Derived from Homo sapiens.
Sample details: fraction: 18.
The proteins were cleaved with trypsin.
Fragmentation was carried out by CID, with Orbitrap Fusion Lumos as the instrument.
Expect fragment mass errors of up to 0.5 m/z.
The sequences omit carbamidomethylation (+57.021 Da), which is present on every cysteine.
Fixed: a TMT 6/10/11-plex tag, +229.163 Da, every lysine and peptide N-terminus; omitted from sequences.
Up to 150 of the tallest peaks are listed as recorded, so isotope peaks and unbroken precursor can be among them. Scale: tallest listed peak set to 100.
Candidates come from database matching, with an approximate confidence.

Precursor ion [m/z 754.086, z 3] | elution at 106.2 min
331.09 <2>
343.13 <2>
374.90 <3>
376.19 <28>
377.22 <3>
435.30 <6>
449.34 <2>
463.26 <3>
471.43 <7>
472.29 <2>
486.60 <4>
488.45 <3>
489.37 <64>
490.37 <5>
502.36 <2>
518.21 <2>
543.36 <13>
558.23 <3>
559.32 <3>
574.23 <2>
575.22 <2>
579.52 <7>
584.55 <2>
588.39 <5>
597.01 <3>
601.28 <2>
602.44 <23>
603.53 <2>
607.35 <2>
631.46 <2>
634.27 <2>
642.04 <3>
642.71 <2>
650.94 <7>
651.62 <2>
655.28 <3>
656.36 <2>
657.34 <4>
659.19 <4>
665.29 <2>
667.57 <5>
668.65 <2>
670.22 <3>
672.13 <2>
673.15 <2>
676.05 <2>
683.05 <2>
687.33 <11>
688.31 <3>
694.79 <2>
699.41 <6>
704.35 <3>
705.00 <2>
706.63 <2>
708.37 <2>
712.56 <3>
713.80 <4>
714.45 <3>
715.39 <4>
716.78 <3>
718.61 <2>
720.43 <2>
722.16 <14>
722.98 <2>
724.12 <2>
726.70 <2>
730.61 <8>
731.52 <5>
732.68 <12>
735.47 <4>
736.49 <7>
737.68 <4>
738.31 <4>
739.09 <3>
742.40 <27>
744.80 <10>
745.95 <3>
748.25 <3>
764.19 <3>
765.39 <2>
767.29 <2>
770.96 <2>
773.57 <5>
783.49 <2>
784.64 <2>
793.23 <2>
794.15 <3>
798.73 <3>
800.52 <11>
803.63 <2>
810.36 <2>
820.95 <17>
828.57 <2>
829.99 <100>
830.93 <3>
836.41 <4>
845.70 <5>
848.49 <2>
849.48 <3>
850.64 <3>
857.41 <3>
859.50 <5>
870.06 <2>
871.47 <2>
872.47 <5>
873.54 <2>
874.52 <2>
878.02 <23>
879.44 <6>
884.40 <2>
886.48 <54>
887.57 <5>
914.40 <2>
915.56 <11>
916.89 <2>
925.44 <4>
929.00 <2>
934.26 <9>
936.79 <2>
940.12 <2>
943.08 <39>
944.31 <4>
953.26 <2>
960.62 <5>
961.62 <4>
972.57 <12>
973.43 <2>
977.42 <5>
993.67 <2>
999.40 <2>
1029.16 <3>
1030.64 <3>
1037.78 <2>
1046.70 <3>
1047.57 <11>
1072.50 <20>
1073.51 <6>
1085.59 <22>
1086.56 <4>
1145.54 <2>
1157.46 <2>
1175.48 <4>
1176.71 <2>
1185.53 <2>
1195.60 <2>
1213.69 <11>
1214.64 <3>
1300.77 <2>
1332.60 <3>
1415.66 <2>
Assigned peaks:
376.19  y1
489.37  y2
602.44  y3
960.62  y6
1047.57  y7
687.33  b4
800.52  b5
915.56  b6
972.57  b7
1085.59  b8
543.36  b8(2+)
1213.69  b9
1300.77  b10
1415.66  b11
829.99  b13(2+)
886.48  b14(2+)
943.08  b15(2+)
820.95  b13-H2O(2+)
934.26  b15-H2O(2+)
377.22  y1 isotope
490.37  y2 isotope
603.53  y3 isotope
688.31  b4 isotope
973.43  b7 isotope
1086.56  b8 isotope
1214.64  b9 isotope
Possible sequences:
1) IQSELDGLQSDNEILK (confidence 99%)
PTMs: only the fixed ones | Elemental formula: C92[13C]8H168N22[15N]2O34 | Monoisotopic mass: 2259.2364 Da | Backbone bonds with an ion: 11 of 15 | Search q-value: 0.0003 | Organism: Homo sapiens | Order not shown by the fragments: I1-E4, N12-E13